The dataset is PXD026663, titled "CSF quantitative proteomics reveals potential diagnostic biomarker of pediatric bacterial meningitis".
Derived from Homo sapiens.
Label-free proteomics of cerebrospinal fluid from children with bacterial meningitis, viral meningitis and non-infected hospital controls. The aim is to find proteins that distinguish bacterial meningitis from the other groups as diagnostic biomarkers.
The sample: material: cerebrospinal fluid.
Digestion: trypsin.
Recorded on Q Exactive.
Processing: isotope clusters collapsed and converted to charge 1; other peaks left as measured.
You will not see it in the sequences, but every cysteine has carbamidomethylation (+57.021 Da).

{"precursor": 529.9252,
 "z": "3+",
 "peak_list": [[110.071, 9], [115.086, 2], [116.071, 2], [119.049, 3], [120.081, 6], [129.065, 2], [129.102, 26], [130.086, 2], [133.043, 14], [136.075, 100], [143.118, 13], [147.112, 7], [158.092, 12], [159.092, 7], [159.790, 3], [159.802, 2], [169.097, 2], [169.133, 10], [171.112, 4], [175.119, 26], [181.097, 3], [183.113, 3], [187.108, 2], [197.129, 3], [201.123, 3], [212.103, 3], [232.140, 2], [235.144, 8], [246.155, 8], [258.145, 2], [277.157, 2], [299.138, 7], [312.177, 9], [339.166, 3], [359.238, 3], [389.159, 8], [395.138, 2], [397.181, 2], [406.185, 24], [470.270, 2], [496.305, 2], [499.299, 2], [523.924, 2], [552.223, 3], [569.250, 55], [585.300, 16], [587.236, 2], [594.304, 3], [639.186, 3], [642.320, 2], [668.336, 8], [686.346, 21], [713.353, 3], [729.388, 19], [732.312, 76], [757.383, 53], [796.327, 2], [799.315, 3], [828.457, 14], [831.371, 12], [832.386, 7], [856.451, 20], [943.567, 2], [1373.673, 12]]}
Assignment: LRAEDTAVYYCAR - secure
PTMs: only the fixed ones
Monoisotopic mass: 1586.7511 Da
Bonds covered: 9 of 12
Cleavage: one end was not made by the enzyme
Labelled peaks: 175.12 y1, 246.16 y2, 406.19 y3, 569.25 y4, 732.31 y5, 470.27 b4, 585.30 b5, 686.35 b6, 757.38 b7, 856.45 b8, 158.09 y1-NH3, 389.16 y3-NH3, 552.22 y4-NH3, 668.34 b6-H2O, 729.39 a7, 828.46 a8, 523.92 precursor-H2O 3+, 143.12 internal-AV-CO, 171.11 internal-AV, 395.14 internal-YCA, 133.04 imm. C(cam), 136.08 imm. Y